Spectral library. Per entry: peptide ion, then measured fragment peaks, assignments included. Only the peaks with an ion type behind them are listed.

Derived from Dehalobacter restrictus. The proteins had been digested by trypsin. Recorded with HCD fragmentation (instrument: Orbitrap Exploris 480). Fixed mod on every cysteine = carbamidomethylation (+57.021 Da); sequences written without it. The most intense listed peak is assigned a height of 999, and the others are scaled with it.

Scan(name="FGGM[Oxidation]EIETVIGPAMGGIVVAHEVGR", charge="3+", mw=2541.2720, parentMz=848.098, peakList=[(110.071,93,"Imm-H"),(120.081,404,"Imm-F"),(141.102,104,"int(PA-CO)"),(155.081,124,"int(GP)"),(169.097,177,"int(PA)"),(175.119,162,"y1"),(201.123,118,"int(TV)"),(226.119,288,"int(GPA)"),(232.141,174,"y2"),(262.119,168,"b3"),(312.156,110,"int(ETV-H2O)"),(330.165,113,"int(ETV)"),(331.209,141,"y3"),(334.107,94,"int(GM[Oxidation]E)"),(357.158,92,"int(GPAM)"),(391.129,123,"int(GGM[Oxidation]E)"),(409.154,189,"b4"),(460.252,211,"y4"),(474.199,118,"b5-CH4SO"),(520.186,110,"b5-H2O"),(538.197,260,"b5"),(547.310,104,"y11++"),(587.284,115,"b6-CH4SO"),(597.311,354,"y5"),(612.829,166,"y12++"),(623.286,172,"a6"),(651.277,166,"b6"),(668.351,531,"y6"),(696.874,527,"y14++"),(725.386,766,"y15++"),(767.416,619,"y7"),(780.318,88,"b7"),(781.927,363,"y16++"),(863.360,151,"b8-H2O"),(866.484,771,"y8"),(881.372,93,"b8"),(881.985,92,"y18++"),(946.507,127,"y19++"),(962.425,160,"b9-H2O"),(979.569,149,"y9"),(980.441,158,"b9"),(1036.591,329,"y10"),(1093.616,999,"y11"),(1150.544,127,"b11"),(1224.652,335,"y12"),(1295.688,148,"y13"),(1392.743,275,"y14"),(1449.762,439,"y15"),(1562.842,100,"y16")])
Confidence: almost certain, 99%

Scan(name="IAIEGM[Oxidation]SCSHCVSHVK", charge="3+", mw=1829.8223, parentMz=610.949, peakList=[(110.071,421,"Imm-H"),(129.102,205,"y1-H2O"),(130.086,124,"y1-NH3"),(147.113,224,"y1"),(157.133,999,"a2"),(185.128,900,"b2"),(215.139,194,"int(IE-CO)"),(225.098,56,"int(SH)"),(237.135,45,"int(HV)"),(243.134,150,"int(IE)"),(246.182,227,"y2"),(298.213,60,"b3"),(300.157,67,"int(IEG)"),(314.172,56,"int(AIE)"),(316.096,46,"int(EGM[Oxidation]-H2O)"),(324.167,57,"int(VSH)"),(334.107,47,"int(EGM[Oxidation])"),(383.241,113,"y3"),(470.272,218,"y4"),(557.251,56,"y9++"),(569.341,91,"y5"),(600.765,175,"y10++"),(642.286,52,"y11-CH4SO++"),(670.795,332,"y12-CH4SO++"),(674.284,78,"y11++"),(702.794,499,"y12++"),(729.371,214,"y6"),(735.316,300,"y13-CH4SO++"),(758.310,204,"y13-H2O++"),(767.315,474,"y13++"),(791.859,201,"y14-CH4SO++"),(823.857,215,"y14++"),(827.376,166,"y15-CH4SO++"),(859.375,180,"y15++"),(866.429,148,"y7"),(953.461,165,"y8"),(1113.493,118,"y9"),(1200.527,150,"y10"),(1340.580,46,"y12-CH4SO"),(1404.579,45,"y12")])
Confidence: almost certain, 99%

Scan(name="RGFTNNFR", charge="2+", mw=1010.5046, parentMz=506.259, peakList=[(112.087,122,"Imm-R-NH3"),(120.081,392,"Imm-F"),(157.108,119,"y1-H2O"),(158.092,125,"y1-NH3"),(175.119,363,"y1"),(197.103,54,"b2-NH3"),(305.161,85,"y2-NH3"),(322.187,52,"y2"),(333.202,34,"a3"),(361.199,65,"b3"),(419.202,51,"b7++"),(462.246,72,"b4"),(497.255,74,"p-H2O++"),(497.746,999,"p-NH3++"),(533.244,31,"y4-NH3"),(548.293,28,"a5"),(550.272,51,"y4"),(559.261,46,"b5-NH3"),(576.289,200,"b5"),(651.320,98,"y5"),(662.336,80,"a6"),(673.305,116,"b6-NH3"),(690.331,342,"b6"),(798.388,114,"y6"),(809.404,213,"a7"),(820.371,48,"b7-NH3"),(837.398,122,"b7"),(855.410,411,"y7")])
Confidence: almost certain, 99%

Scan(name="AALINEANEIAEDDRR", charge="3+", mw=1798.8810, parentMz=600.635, peakList=[(115.087,145,"a2"),(143.081,155,"b2"),(175.119,136,"y1"),(199.180,194,"int(LI-CO)"),(227.176,64,"int(LI)"),(228.134,53,"int(IN)"),(244.093,108,"int(NE)"),(256.166,270,"b3"),(315.129,76,"int(NEA)"),(331.220,214,"y2"),(357.177,55,"int(INE)"),(437.723,65,"y7++"),(446.246,61,"y3"),(559.267,75,"y9++"),(594.783,244,"y10++"),(650.301,47,"y11-H2O++"),(659.305,184,"y11++"),(707.814,140,"y12-NH3++"),(716.326,999,"y12++"),(744.323,93,"y6-NH3"),(764.356,91,"y13-NH3++"),(772.868,491,"y13++"),(829.410,173,"y14++"),(857.416,50,"y7-NH3"),(908.447,145,"b9-H2O")])
Confidence: almost certain, 99%